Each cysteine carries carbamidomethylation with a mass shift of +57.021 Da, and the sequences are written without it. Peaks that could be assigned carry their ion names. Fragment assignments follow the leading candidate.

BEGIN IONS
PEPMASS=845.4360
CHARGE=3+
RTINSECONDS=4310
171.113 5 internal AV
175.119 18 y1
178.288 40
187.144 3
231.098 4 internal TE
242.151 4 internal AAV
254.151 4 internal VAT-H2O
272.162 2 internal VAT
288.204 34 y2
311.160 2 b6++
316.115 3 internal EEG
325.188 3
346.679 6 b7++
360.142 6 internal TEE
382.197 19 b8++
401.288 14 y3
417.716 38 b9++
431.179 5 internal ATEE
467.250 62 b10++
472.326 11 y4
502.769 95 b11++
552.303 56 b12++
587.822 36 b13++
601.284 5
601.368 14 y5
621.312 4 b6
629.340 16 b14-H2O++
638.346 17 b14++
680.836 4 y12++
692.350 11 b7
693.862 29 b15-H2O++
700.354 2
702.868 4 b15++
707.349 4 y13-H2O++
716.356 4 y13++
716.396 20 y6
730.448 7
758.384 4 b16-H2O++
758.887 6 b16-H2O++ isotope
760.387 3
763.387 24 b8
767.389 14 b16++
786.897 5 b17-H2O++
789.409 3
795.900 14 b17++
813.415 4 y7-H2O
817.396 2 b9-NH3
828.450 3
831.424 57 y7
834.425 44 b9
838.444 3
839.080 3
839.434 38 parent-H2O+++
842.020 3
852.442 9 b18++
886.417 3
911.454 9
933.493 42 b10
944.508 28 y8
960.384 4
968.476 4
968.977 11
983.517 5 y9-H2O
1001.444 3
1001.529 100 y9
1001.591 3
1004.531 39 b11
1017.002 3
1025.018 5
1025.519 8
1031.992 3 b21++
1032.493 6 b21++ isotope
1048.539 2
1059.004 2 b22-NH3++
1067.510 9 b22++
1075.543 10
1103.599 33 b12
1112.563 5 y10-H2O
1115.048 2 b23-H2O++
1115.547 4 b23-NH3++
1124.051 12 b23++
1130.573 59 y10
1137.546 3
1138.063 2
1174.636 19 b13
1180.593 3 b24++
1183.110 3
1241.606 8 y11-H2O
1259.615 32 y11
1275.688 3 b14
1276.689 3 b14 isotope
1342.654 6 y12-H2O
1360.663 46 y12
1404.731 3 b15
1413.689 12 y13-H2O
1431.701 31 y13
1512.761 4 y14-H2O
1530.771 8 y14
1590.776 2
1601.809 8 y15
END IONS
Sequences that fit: {"HNALNAAAAVAVATEEGIDDEAILR": 0.99}
Modifications: none; Molecular formula: C107H176N32O39; Backbone bonds with an ion: 19 of 24; Protein match: UDP-N-acetylmuramate--L-alanine ligase (murC, P65471); Location: 292-316; Neutral mass: 2533.286 Da

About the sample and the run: Species: Escherichia coli. Experimental condition: fraction: peptide SEC fraction 7. For digestion, trypsin was used. Mass spectrometer Orbitrap Fusion Lumos, fragmentation HCD.